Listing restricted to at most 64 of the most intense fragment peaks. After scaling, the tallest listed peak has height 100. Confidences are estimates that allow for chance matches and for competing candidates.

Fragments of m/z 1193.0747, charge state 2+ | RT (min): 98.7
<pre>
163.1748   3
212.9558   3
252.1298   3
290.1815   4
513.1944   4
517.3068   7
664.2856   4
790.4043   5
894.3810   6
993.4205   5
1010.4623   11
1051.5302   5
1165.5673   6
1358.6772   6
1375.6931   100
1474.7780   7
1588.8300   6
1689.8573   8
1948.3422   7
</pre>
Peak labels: y2 290.1815 | y4 517.3068 | y7 790.4043 | y9 1051.5302 | y10 1165.5673 | y12 1375.6931 | y13 1474.7780 | y14 1588.8300 | y15 1689.8573 | b9 1010.4623 | y12-NH3 1358.6772 | b9-NH3 993.4205
Best match: YAFGQETNVPLNNFSADQVTR(me) - uncertain
Observed mass: 2384.135 Da

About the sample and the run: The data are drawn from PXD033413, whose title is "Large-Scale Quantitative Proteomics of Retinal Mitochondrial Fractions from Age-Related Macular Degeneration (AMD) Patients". Taxonomy: Homo sapiens. Experimental condition: material: retinal pigment epithelium, organelle-enriched fraction; clinical group: early AMD (Minnesota Grading System stage 2). Peptides were generated by digestion with trypsin. The peptides were measured on Orbitrap Fusion Lumos.